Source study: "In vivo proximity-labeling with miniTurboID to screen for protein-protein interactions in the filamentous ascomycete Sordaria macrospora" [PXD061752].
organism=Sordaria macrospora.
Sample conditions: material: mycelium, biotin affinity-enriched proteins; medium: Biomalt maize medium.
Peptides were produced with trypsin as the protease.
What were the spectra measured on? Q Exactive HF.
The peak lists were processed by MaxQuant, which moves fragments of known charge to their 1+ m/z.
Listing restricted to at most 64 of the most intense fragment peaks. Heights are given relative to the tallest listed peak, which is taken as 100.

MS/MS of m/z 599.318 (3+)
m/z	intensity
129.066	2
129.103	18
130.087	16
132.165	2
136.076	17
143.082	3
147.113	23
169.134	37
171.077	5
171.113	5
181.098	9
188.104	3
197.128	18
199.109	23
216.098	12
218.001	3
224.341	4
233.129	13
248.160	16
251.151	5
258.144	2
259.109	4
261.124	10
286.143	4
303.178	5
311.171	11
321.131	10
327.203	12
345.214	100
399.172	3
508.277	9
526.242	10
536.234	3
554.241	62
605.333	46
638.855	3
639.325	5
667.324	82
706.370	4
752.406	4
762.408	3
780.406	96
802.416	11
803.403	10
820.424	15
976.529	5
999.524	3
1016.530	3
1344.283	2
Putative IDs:
1. (+27.99)-IGSMHLLPVNTPYPTK, 0.90
Mods: formylation on the N-terminus | Molecular formula: C82H130N20O23S | Calculated monoisotopic mass: 1794.9338 Da | Share of listed intensity explained: 94% | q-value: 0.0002 | Source protein: Biotin carboxylase (SMACR_09567, A0A8S8ZG96) | Residues: 1496-1511 | Neutral mass: 1794.932 Da | Order not fixed by the main ion series: I1-G2, M4-H5, P8-V9
Matched peaks:
345.214 y3
780.406 b7
667.324 b6
554.241 b5
605.333 y5
169.134 PV-CO internal
199.109 b2
147.113 y1
129.103 y1-H2O
197.128 PV internal
136.076 immonium Y
130.087 y1-NH3
248.160 y2
820.424 y7
233.129 PY-CO internal
216.098 NT internal
327.203 y3-H2O
311.171 PVN internal
802.416 y7-H2O
261.124 PY internal
803.403 y7-NH3
526.242 a5
508.277 y4
181.098 b2-H2O
639.325 a6
171.113 a2
251.151 HL internal
976.529 b9
286.143 b3
706.370 y6
1016.530 y9
399.172 b4-H2O
188.104 NT-CO internal
762.408 b7-H2O
999.524 y9-NH3
536.234 b5-H2O
258.144 a3